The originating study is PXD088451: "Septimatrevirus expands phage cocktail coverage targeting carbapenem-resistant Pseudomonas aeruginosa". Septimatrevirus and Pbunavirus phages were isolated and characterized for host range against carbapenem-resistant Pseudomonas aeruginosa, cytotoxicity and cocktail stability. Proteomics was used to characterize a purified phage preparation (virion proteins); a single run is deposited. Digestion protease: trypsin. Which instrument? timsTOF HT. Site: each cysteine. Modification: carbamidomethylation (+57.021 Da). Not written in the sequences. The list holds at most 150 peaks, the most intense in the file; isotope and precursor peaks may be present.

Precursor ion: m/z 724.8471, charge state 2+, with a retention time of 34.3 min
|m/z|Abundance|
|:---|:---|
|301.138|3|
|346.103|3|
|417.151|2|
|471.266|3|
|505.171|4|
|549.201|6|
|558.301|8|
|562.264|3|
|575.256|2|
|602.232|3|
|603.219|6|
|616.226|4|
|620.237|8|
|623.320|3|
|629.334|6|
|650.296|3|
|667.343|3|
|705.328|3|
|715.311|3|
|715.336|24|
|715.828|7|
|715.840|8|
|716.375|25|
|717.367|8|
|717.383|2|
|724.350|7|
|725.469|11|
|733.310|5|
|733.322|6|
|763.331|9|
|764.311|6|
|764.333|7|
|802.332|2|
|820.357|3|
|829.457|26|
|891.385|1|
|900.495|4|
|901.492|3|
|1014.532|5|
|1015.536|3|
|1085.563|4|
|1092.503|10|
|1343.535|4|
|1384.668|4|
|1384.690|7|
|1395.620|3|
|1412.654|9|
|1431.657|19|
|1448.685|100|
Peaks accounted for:
y4 471.266
y5 +S 558.301
y6 +A 629.334
y7 +S 716.375
y8 +I 829.457
y9 +A 900.495
y10 +N 1014.532
y11 +A 1085.563
b5 549.201
b6 +A 620.237
b7 +I 733.322
b8 +S 820.357
b9 +A 891.385
b3-H2O 346.103
b4-H2O 417.151
b6-H2O 602.232
b6-NH3 603.219
b7-H2O 715.311
b8-H2O 802.332
a7 705.328
p-H2O(2+) 715.828
p 1448.685
y7 M+1 717.383
y9 M+1 901.492
y10 M+1 1015.536
Top hit: M(+15.99)ESANAISASAQPR [0.99]
Monoisotopic mass: 1447.6725 Da
Precursor mass error: +4.9 ppm
Share of listed intensity explained: 59%
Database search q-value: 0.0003
Neutral mass: 1447.680 Da